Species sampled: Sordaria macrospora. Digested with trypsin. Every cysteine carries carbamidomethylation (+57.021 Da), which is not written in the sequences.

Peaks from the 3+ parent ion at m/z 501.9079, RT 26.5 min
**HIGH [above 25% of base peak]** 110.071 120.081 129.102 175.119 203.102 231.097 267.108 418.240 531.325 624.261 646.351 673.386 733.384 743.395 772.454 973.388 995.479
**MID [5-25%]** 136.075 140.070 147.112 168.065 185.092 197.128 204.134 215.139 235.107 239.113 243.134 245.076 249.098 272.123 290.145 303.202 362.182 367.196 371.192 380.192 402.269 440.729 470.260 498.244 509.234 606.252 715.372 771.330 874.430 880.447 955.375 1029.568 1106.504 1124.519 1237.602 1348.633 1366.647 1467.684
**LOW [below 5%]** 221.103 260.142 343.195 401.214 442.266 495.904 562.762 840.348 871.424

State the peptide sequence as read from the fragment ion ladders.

Precursor m/z 501.9079, charge 3+, neutral mass 1502.702 Da.

y ladder from the C-terminus, baseline water + proton = 19.018:
y1 175.119: +156.101 = R
y2 290.145: +115.026 = D
y3 418.240: +128.095 = K
y4 531.325: +113.085 = L/I
y5 646.351: +115.026 = D
y6 733.384: +87.033 = S
y7 880.447: +147.063 = F
y8 995.479: +115.032 = D
y9 1124.519: +129.040 = E
y10 1237.602: +113.083 = L/I
y11 1366.647: +129.045 = E
Delta (MH+ - last y): 137.06 = H

The b series is read from the N-terminus and starts from a proton (1.007):
b2 267.108: +266.101 = a gap, perhaps E + H
b3 380.192: +113.084 = L/I
b4 509.234: +129.042 = E
b5 624.261: +115.027 = D
b6 771.330: +147.069 = F
b8 973.388: +202.058 = a gap, perhaps A + M, or D + S

The match is HELEDFSDIKDR (calculated mass 1502.700 Da). Telling L from I takes more than these masses.

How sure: 99%
Annotated peaks:
y1 175.12
y2 290.15
y3 418.24
y4 531.33
y5 646.35
y6 733.38
y6++ 367.20
y7 880.45
y7++ 440.73
y8 995.48
y8++ 498.24
y9 1124.52
y9++ 562.76
y10 1237.60
y11 1366.65
b2 267.11
b3 380.19
b4 509.23
b5 624.26
b6 771.33
b8 973.39
y3-NH3 401.21
y6-H2O 715.37
y9-H2O 1106.50
y11-H2O 1348.63
b2-H2O 249.10
b3-H2O 362.18
b5-H2O 606.25
b7-H2O 840.35
b8-H2O 955.38
a2 239.11
parent-H2O+++ 495.90
internal EL-CO 215.14
internal FS 235.11
internal EL 243.13
internal ED 245.08
imm. H 110.07
imm. F 120.08